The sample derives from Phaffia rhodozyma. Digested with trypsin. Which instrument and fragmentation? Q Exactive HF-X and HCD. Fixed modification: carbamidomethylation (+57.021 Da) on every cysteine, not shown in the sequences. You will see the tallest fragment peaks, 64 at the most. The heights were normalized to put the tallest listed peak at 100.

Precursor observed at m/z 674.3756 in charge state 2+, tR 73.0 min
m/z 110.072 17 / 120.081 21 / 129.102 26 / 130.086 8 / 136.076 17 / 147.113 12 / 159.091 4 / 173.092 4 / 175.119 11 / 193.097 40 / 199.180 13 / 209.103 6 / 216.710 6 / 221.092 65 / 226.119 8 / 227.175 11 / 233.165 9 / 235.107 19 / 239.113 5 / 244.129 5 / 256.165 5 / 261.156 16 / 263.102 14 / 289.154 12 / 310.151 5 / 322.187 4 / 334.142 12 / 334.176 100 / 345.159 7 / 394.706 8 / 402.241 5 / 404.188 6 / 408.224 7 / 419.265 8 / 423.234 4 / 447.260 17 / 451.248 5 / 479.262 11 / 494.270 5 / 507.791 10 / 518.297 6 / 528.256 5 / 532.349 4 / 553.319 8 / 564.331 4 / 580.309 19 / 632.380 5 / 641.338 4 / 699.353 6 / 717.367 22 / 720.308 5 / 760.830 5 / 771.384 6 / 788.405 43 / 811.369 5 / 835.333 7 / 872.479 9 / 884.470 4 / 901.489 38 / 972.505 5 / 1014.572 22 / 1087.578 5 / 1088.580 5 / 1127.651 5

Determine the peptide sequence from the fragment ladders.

For precursor m/z 674.3756 and charge 2+: neutral mass 1346.737 Da.

y ions: C-terminus first, starting mass water plus a proton (19.018):
y1 147.113: +128.095 = K
y2 261.156: +114.043 = N
y3 408.224: +147.068 = F
y4 479.262: +71.038 = A
y5 580.309: +101.047 = T
y6 717.367: +137.058 = H
y7 788.405: +71.038 = A
y8 901.489: +113.084 = L/I
y9 1014.572: +113.083 = L/I
y10 1127.651: +113.079 = L/I
Delta mass, final y ion to intact peptide (MH+): 220.09 = perhaps G + Y (order unknown)

b ions in order from the N-terminus, measured from a proton (1.007):
b2 221.092: +220.085 = perhaps G + Y (order unknown)
b3 334.176: +113.084 = L/I
b4 447.260: +113.084 = L/I

Result: [220.085 Da]LLLAHTAFNK, incomplete where a mass is shown. L is written for L/I.

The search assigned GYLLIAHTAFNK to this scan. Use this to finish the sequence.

GY weighs 220.085, for the gap of 220.085.
Calculated mass 1346.735 Da; observed 1346.737 Da.

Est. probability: 0.99
Ions assigned:
334.176  b3
221.092  b2
788.405  y7
193.097  a2
901.489  y8
129.102  y1-H2O
1014.572  y9
717.367  y6
120.081  imm F
580.309  y5
136.076  imm Y
447.260  b4
110.072  imm H
261.156  y2
199.180  internal-LL-CO
147.113  y1
227.175  internal-LL
479.262  y4
507.791  y9++
130.086  y1-NH3
394.706  y7++
419.265  a4
408.224  y3
771.384  y7-NH3
209.103  internal-AH
699.353  y6-H2O
451.248  y8++
310.151  internal-AHT
244.129  y2-NH3
1127.651  y10
239.113  internal-HT
173.092  internal-TA
423.234  internal-IAHT
884.470  y8-NH3
564.331  y10++
322.187  internal-IAH